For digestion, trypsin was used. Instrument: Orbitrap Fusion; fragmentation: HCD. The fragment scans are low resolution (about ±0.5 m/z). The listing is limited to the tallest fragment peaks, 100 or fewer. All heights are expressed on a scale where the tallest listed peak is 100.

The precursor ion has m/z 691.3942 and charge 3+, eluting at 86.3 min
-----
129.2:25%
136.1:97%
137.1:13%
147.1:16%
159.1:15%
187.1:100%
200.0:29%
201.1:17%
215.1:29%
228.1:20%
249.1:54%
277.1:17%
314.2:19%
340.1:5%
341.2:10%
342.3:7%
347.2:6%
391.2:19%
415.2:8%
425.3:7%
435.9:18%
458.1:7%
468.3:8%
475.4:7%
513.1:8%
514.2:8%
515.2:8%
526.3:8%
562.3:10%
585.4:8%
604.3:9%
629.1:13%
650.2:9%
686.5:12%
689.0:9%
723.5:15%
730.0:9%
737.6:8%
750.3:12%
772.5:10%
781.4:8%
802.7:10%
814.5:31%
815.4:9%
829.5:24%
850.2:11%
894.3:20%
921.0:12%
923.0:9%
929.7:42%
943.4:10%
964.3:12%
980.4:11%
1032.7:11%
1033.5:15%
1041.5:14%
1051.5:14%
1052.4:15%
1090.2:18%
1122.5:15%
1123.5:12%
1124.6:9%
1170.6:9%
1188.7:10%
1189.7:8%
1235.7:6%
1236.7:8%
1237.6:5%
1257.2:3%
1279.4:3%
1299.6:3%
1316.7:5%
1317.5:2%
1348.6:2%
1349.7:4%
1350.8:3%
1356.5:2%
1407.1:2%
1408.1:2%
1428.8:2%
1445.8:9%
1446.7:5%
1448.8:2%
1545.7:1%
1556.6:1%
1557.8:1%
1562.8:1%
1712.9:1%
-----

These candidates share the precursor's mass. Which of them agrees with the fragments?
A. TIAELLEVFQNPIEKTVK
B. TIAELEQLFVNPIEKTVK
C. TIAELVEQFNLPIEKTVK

Answer: C
Looking at matched b and y ions, we get 11 for A, 12 for B and 16 for C.

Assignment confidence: firm, 99%
Peak annotations: 147.1 [y(1)] | 187.1 [a(2)] | 215.1 [b(2)] | 228.1 [y(2)-H2O] | 347.2 [y(3)] | 415.2 [b(4)] | 475.4 [y(4)] | 604.3 [y(5)] | 723.5 [y(12)^2] | 814.5 [y(7)] | 815.4 [y(7) 13C] | 829.5 [y(14)^2] | 894.3 [y(15)^2] | 929.7 [y(16)^2] | 1041.5 [y(9)] | 1188.7 [y(10)] | 1189.7 [y(10) 13C] | 1299.6 [y(11)-NH3] | 1316.7 [y(11)] | 1317.5 [y(11) 13C] | 1445.8 [y(12)] | 1446.7 [y(12) 13C]